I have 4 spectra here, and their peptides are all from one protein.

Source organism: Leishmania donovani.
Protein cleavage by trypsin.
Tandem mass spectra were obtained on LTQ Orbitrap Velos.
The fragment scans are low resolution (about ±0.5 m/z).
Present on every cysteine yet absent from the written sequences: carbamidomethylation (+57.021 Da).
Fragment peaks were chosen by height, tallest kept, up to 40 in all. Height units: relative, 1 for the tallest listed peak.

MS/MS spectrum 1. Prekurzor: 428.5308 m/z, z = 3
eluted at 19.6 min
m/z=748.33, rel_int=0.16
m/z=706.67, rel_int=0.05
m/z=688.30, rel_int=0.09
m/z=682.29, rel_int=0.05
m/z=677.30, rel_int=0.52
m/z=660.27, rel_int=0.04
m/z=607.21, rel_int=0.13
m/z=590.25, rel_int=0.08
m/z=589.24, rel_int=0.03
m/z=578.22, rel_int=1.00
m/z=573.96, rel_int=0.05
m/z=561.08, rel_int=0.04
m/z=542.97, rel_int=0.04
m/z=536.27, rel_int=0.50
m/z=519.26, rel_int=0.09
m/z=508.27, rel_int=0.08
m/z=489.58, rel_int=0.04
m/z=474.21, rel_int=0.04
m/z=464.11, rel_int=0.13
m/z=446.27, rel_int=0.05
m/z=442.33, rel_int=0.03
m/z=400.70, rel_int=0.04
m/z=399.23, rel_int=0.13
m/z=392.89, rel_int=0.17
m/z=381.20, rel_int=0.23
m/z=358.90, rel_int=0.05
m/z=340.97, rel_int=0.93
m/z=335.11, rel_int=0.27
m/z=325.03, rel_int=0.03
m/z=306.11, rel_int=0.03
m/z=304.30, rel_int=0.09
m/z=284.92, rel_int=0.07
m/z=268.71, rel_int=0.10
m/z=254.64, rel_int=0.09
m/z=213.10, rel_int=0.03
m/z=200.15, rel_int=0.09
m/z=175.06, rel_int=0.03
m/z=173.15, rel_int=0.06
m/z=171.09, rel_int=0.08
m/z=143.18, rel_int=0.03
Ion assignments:
* 175.06 = y1
* 335.11 = y2
* 464.11 = y3
* 578.22 = y4
* 677.30 = y5
* 748.33 = y6
* 573.96 = y9++
* 143.18 = b2++
* 399.23 = b3
* 200.15 = b3++
* 536.27 = b4
* 268.71 = b4++
* 607.21 = b5
* 304.30 = b5++
* 660.27 = y5-NH3
* 381.20 = b3-H2O
* 519.26 = b4-NH3
* 589.24 = b5-H2O
* 590.25 = b5-NH3
* 688.30 = b6-H2O
* 508.27 = a4
Best match: HFNHAVNECR
Posterior probability: 99%

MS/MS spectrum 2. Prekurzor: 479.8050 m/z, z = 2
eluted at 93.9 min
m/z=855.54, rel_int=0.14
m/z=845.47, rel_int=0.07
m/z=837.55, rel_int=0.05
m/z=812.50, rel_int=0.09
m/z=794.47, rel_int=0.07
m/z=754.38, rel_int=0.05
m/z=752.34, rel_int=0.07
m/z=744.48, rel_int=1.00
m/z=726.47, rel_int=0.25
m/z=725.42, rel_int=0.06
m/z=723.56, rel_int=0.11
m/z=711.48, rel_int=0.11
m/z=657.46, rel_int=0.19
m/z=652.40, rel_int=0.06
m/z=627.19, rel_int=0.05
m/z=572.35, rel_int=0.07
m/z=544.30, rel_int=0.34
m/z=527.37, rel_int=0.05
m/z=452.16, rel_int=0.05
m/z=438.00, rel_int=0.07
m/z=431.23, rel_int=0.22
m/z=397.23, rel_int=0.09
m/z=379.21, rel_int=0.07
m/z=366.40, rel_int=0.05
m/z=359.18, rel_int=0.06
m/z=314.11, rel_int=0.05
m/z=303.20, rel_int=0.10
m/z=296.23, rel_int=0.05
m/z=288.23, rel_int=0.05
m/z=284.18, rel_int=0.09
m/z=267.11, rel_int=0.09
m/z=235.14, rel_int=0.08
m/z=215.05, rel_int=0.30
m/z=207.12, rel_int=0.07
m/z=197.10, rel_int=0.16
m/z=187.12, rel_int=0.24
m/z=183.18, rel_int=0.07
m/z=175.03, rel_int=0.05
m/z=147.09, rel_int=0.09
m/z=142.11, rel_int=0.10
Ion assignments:
* 147.09 = y1
* 303.20 = y3
* 431.23 = y4
* 544.30 = y5
* 657.46 = y6
* 744.48 = y7
* 845.47 = y8
* 215.05 = b2
* 812.50 = b8
* 527.37 = y5-NH3
* 726.47 = y7-H2O
* 197.10 = b2-H2O
* 284.18 = b3-H2O
* 397.23 = b4-H2O
* 794.47 = b8-H2O
* 187.12 = a2
Best match: LTSILQGVK
Posterior probability: 99%

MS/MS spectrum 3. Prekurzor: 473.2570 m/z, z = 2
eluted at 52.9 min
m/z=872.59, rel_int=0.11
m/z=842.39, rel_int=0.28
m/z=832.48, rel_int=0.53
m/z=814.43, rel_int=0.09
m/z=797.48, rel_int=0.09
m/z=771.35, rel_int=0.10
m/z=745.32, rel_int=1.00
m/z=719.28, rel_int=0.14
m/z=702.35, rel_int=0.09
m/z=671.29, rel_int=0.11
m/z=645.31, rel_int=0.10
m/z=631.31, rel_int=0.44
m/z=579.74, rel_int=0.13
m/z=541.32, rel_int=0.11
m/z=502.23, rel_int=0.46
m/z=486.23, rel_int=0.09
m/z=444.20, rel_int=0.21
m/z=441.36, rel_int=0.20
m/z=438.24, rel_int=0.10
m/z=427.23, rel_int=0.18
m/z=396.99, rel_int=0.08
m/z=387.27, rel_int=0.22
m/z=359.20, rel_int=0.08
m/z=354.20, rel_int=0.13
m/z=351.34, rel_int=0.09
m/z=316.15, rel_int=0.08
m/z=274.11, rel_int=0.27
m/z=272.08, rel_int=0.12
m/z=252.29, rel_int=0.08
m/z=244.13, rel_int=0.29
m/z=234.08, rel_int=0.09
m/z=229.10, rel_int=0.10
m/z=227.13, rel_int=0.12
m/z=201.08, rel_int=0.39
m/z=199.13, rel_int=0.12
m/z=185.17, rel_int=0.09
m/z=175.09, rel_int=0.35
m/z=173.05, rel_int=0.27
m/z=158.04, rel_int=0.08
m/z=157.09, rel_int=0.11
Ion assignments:
* 175.09 = y1
* 274.11 = y2
* 387.27 = y3
* 502.23 = y4
* 631.31 = y5
* 316.15 = y5++
* 745.32 = y6
* 832.48 = y7
* 201.08 = b2
* 444.20 = b4
* 771.35 = b7
* 157.09 = y1-H2O
* 427.23 = b4-NH3
* 173.05 = a2
Best match: LSNEDLVR
Posterior probability: 99%

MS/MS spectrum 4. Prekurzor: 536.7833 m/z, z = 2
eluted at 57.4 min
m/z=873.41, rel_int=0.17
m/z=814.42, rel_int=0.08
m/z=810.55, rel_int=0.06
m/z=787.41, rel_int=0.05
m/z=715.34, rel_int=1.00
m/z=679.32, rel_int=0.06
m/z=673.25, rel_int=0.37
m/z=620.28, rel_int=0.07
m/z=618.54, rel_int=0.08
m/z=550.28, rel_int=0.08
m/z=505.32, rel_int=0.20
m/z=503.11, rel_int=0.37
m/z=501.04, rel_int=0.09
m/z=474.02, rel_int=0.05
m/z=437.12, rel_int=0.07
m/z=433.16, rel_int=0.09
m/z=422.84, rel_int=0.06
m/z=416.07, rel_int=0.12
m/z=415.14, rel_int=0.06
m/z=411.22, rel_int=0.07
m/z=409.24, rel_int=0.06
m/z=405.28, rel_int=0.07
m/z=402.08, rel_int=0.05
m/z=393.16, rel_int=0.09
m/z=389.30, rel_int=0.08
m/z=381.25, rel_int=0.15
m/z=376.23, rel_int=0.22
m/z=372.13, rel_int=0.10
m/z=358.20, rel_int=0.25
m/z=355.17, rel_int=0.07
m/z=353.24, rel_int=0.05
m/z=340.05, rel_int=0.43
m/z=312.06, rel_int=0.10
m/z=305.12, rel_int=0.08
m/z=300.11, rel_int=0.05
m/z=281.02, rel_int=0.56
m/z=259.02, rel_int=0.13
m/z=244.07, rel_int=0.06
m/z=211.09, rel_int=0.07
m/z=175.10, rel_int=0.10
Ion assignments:
* 305.12 = y3
* 376.23 = y4
* 505.32 = y5
* 715.34 = y7
* 814.42 = y8
* 259.02 = b2
* 244.07 = y5-H2O++
* 340.05 = b3-H2O
* 437.12 = b4-H2O
* 550.28 = b5-H2O
* 679.32 = b6-H2O
Best match: EEVPLEAASK
Posterior probability: 99%

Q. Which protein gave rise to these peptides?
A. Alanine--tRNA ligase (CGC20_16100, A0A3Q8ICG8).

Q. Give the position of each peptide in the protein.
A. LTSILQGVK (247-255), HFNHAVNECR (394-403), LSNEDLVR (648-655), EEVPLEAASK (673-682).

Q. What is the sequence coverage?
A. Covered: 37 of 962 residues = 4%.